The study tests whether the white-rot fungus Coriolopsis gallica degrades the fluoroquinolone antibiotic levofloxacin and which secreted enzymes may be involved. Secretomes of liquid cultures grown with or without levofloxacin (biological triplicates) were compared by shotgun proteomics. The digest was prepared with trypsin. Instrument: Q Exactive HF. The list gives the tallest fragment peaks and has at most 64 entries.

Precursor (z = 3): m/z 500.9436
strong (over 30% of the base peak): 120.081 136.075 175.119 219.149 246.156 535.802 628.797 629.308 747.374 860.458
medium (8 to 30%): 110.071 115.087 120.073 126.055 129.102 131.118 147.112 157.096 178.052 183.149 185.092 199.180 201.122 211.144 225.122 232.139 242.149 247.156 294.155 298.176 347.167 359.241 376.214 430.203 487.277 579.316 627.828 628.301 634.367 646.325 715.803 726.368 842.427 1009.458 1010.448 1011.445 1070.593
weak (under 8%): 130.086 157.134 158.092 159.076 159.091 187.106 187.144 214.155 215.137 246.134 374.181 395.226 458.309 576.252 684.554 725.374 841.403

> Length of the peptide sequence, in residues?
Peptide length = 14 residues.

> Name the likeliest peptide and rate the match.
VFPSPLITGNKGDR [almost certain, 99%]

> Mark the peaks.
175.119 [y1] | 347.167 [y3] | 646.325 [y6] | 747.374 [y7] | 860.458 [y8] | 487.277 [y9++] | 1070.593 [y10] | 535.802 [y10++] | 579.316 [y11++] | 158.092 [y1-NH3] | 219.149 [a2] | 157.096 [internal-PS-CO] | 159.076 [internal-TG] | 183.149 [internal-PL-CO] | 185.092 [internal-PS] | 187.144 [internal-IT-CO] | 211.144 [internal-PL] | 215.137 [internal-IT] | 298.176 [internal-SPL] | 395.226 [internal-PSPL] | 120.081 [immonium F]